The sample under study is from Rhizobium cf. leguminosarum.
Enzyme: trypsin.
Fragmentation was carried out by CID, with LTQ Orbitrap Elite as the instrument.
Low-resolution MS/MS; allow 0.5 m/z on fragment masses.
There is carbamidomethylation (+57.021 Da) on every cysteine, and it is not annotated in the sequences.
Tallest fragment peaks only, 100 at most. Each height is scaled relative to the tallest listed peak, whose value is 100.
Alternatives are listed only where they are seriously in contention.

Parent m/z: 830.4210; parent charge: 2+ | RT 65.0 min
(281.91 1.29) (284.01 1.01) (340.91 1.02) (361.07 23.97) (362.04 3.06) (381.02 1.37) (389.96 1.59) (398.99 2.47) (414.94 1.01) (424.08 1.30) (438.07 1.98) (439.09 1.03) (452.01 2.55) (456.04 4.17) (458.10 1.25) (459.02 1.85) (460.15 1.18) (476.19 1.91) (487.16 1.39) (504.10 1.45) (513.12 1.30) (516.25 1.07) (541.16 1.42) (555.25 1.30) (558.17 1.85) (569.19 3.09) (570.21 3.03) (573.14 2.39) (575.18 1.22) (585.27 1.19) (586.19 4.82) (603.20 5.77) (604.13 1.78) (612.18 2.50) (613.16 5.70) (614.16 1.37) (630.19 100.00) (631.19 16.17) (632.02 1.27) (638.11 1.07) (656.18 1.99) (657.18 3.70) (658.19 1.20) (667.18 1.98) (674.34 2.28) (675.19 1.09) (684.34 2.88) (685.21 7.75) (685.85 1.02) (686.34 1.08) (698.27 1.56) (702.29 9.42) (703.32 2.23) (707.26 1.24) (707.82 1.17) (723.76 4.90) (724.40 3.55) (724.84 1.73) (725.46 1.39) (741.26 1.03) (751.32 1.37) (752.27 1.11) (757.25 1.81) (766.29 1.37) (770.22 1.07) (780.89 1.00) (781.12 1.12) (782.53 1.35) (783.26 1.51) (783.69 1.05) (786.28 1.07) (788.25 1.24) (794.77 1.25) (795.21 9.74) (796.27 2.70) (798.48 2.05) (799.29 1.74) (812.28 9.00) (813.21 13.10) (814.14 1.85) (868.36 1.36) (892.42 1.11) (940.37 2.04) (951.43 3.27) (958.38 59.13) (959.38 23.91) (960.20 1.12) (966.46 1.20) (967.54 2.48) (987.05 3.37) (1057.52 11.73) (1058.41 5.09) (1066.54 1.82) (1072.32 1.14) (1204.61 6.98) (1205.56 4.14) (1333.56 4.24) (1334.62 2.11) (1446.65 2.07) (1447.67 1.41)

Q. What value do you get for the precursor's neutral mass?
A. Evaluating 2 × (m/z − 1.00728) gives 1658.827 Da.

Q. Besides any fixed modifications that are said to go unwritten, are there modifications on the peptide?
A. No, there is none to report.

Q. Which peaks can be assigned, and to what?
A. 398.99 y3, 569.19 y5, 958.38 y8, 1057.52 y9, 1204.61 y10, 1333.56 y11, 1446.65 y12, 723.76 y12^2, 456.04 b4, 603.20 b5, 702.29 b6, 940.37 y8-H2O, 586.19 b5-NH3, 684.34 b6-H2O, 685.21 b6-NH3, 674.34 a6, 604.13 b5 13C, 703.32 b6 13C, 959.38 y8 13C, 1058.41 y9 13C, 1205.56 y10 13C, 1334.62 y11 13C, 1447.67 y12 13C

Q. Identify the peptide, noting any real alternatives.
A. VNLEFVPYEGLHDK
P(correct): 99%
Competing matches: none

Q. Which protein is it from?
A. ABC transporter substrate-binding protein (A4U53_20260, A0A179BU49, Rhizobium leguminosarum), residues 60 to 73; the same sequence is also encoded elsewhere (other genes: 19).

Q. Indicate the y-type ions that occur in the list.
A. y3, y5, y8, y9, y10, y11 and y12.